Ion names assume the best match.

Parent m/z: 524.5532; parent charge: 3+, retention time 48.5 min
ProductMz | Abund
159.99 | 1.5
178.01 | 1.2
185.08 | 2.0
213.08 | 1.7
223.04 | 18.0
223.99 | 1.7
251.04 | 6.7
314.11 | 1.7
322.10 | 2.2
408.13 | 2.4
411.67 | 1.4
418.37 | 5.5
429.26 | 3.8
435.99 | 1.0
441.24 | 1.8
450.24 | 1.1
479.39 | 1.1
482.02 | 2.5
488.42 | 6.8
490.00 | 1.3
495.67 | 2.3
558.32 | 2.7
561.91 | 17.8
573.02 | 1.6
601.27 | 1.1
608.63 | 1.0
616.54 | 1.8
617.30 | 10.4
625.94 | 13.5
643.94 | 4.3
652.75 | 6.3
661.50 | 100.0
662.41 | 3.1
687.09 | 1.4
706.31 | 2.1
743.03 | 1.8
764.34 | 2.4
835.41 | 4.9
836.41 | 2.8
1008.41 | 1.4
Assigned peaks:
m/z 429.26: y4
m/z 558.32: y5 +E
m/z 408.13: y7^2+ +KE
m/z 488.42: y8^2+ +C(cam)
m/z 561.91: y9^2+ +F
m/z 625.94: y10^2+ +Q
m/z 661.50: y11^2+ +A
m/z 495.67: y12^3+ +Y
m/z 251.04: b2 +SY
m/z 322.10: b3 +A
m/z 223.04: a2
First choice: SYAQFC(cam)KEEDASH - 99%
Modifications: carbamidomethylation on C6; Molecular formula: C66H94N18O25S; Error: +1.2 ppm; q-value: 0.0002; Source protein: Putative glycine cleavage system H protein, mitochondrial (gcv3, Q9HDV9); Residues: 157-169; Measured neutral mass: 1570.638 Da; Residues whose order the peaks leave open: K7-E8, D10-H13

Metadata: The sample originates from Schizosaccharomyces pombe OY26. enzyme=Glu-C. Tandem mass spectra were obtained on LTQ Orbitrap Elite by means of CID fragmentation. Expect fragment mass errors of up to 0.5 m/z.